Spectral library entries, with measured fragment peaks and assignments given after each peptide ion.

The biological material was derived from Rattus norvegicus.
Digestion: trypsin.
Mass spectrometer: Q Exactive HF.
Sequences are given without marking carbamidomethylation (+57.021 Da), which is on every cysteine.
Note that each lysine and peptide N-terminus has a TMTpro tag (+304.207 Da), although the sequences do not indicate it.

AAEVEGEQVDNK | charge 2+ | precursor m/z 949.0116
	179.1694: 1
	230.1701: 7
	232.1766: 2
	233.1801: 5
	305.2143: 7 = cleaved tag
	348.2565: 3 = a1+
	376.2514: 12 = b1+
	388.2878: 4
	447.2884: 8 = b2+
	451.3197: 9 = y1+
	548.3360: 4 = a3+
	565.3626: 20 = y2+
	576.3309: 18 = b3+
	647.4045: 2 = a4+
	675.3994: 13 = b4+
	680.3896: 14 = y3+
	776.4474: 2 = a5+
	779.4579: 7 = y4+
	804.4418: 16 = b5+
	861.4637: 4 = b6+
	890.4893: 2 = y5-NH3+
	907.5161: 7 = y5+
	933.4428: 1
	940.0045: 7 = precursor-H2O++
	962.5112: 3 = a7+
	990.5063: 12 = b7+
	1007.5320: 2
	1036.5590: 2 = y6+
	1065.4980: 1
	1076.5557: 1 = y7-NH3+
	1090.5704: 2 = a8+
	1093.5811: 14 = y7+
	1118.5645: 14 = b8+
	1164.5658: 1
	1171.5193: 2
	1175.5312: 2
	1189.6409: 1 = a9+
	1204.6130: 2 = y8-H2O+
	1205.6008: 1 = y8-NH3+
	1217.6345: 9 = b9+
	1222.6239: 9 = y8+
	1290.5793: 1
	1321.6923: 6 = y9+
	1332.6602: 16 = b10+
	1363.6436: 2
	1445.6996: 5
	1447.6899: 2
	1450.7344: 4 = y10+
	1464.7136: 3
	1510.7257: 1
	1521.7726: 7 = y11+
	1592.8091: 3
	1649.8354: 1
	1664.8413: 3
	1667.8518: 3
	1703.8511: 1
	1718.8584: 6
	1721.8655: 11
	1735.8772: 28
	1739.8896: 47
	1766.8801: 1
	1851.9899: 2
	1878.9861: 9
	1896.0109: 100
Posterior probability: 0.99

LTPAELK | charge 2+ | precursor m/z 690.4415
	110.0712: 3
	120.0807: 1
	169.0971: 1 = internal PA
	179.1696: 2
	230.1702: 11
	232.1770: 4
	233.1802: 7
	298.1396: 3 = internal PAE
	304.2302: 1
	305.2144: 14 = cleaved tag
	323.2253: 2
	388.2874: 3
	390.3037: 14 = a1+
	399.1880: 2 = internal TPAE
	411.2241: 1 = internal PAEL
	417.2951: 1
	418.2985: 38 = b1+
	451.3198: 20 = y1+
	475.3201: 6
	475.3565: 2
	491.3518: 4 = a2+
	501.3351: 3 = b2-H2O+
	519.3461: 37 = b2+
	557.3282: 1
	564.4041: 17 = y2+
	577.3220: 1
	632.3737: 2
	659.4418: 2 = a4+
	662.4160: 1
	668.4277: 2
	675.4368: 2 = y3-H2O+
	687.4369: 7 = b4+
	693.4462: 10 = y3+
	700.4006: 3
	701.3998: 7
	704.4121: 2
	705.4121: 6
	764.4843: 4 = y4+
	788.4857: 2 = a5+
	802.4468: 2
	806.4607: 2
	816.4783: 19 = b5+
	843.5285: 2 = y5-H2O+
	861.5359: 63 = y5+
	901.5663: 1 = a6+
	918.5562: 3
	929.5630: 12 = b6+
	944.5736: 1 = y6-H2O+
	947.5739: 2
	962.5837: 26 = y6+
	986.5681: 2
	994.5896: 1
	1075.6689: 6
	1147.7037: 4
	1150.7131: 6
	1174.7147: 3
	1178.7231: 3
	1201.7251: 8
	1204.7357: 6
	1218.7380: 56
	1222.7501: 93
	1248.7321: 2
	1361.8641: 4
	1379.8757: 100 = precursor+
Posterior probability: 0.99

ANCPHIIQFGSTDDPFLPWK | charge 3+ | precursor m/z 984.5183
	110.0712: 3 = Imm-H
	120.0808: 4 = Imm-F
	207.1240: 4 = internal PH-CO
	217.1335: 3 = internal PF-CO
	230.1702: 3
	233.1802: 2
	235.1189: 2 = internal PH
	245.1285: 4 = internal PF
	256.1446: 1
	305.2145: 3 = cleaved tag
	323.2251: 2
	376.2517: 2 = b1+
	388.2887: 2
	442.2209: 2
	451.3201: 22 = y1+
	490.2943: 4 = b2+
	507.3208: 2
	508.3417: 1
	559.3166: 3
	574.3166: 2
	622.3301: 4 = a3+
	623.2316: 2
	637.4000: 11 = y2+
	650.3255: 18 = b3+
	733.4506: 3
	734.4525: 100 = y3+
	747.3786: 2 = b4+
	751.2902: 2
	839.4139: 2
	847.5364: 11 = y4+
	856.4419: 36 = a5+
	884.4368: 68 = b5+
	969.5267: 17 = a6+
	994.6120: 2 = y5+
	997.5211: 37 = b6+
	1082.6119: 2 = a7+
	1091.6589: 14 = y6+
	1110.6061: 26 = b7+
	1127.6318: 4
	1206.6871: 2 = y7+
	1210.6700: 3 = a8+
	1211.5706: 2
	1238.6643: 25 = b8+
	1348.7535: 1
	1357.7380: 3 = a9+
	1385.7323: 9 = b9+
	1442.7545: 5 = b10+
	1511.7758: 3 = b11-H2O+
	1529.7853: 3 = b11+
	1594.8121: 1
	1612.8199: 2 = b12-H2O+
	1703.7625: 2
	1727.8503: 2 = b13-H2O+
	1745.8608: 8 = b13+
	1760.9608: 2
	1824.8582: 2
	1842.8679: 7 = b14-H2O+
	1860.8876: 32 = b14+
	1939.9221: 1 = b15-H2O+
	1957.9397: 6 = b15+
	2058.9937: 2
	2077.0137: 6 = a16+
	2086.9922: 2 = b16-H2O+
	2105.0093: 7 = b16+
Posterior probability: 0.99

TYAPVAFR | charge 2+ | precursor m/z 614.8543
	110.0712: 2
	112.0869: 1 = Imm-R-NH3
	115.0866: 1
	116.0706: 1
	120.0808: 5 = Imm-F
	158.0925: 3 = y1-NH3+
	169.1336: 3
	175.1190: 15 = y1+
	190.0975: 2
	191.1180: 2
	197.1285: 3
	219.1129: 2
	230.1702: 2
	233.1802: 2
	268.1657: 5 = internal APV
	305.1606: 4 = y2-NH3+
	305.2146: 2 = cleaved tag
	320.6850: 1
	322.1875: 2 = y2+
	323.2252: 1
	369.2116: 2
	376.1980: 4 = y3-NH3+
	387.2419: 2
	393.2245: 2 = y3+
	406.2622: 3 = b1+
	415.2341: 2 = internal PVAF
	451.3197: 1
	462.2157: 1
	529.3132: 1
	569.3255: 6 = b2+
	572.3192: 7 = y5-NH3+
	589.3458: 6 = y5+
	612.3678: 2 = a3+
	640.3627: 22 = b3+
	643.3580: 2 = y6-NH3+
	660.3833: 4 = y6+
	808.4869: 2 = a5+
	823.4459: 6 = y7+
	836.4838: 6 = b5+
	907.5214: 5 = b6+
	924.4934: 3
	978.5065: 1
	981.5137: 1
	996.5278: 4
	999.5391: 4
	1008.5273: 1
	1023.5360: 3
	1027.5490: 5
	1050.5396: 9
	1054.5509: 13
	1067.5631: 93
	1071.5756: 100
	1096.5612: 7
	1099.5719: 6
	1228.7007: 46 = precursor+
Posterior probability: 0.99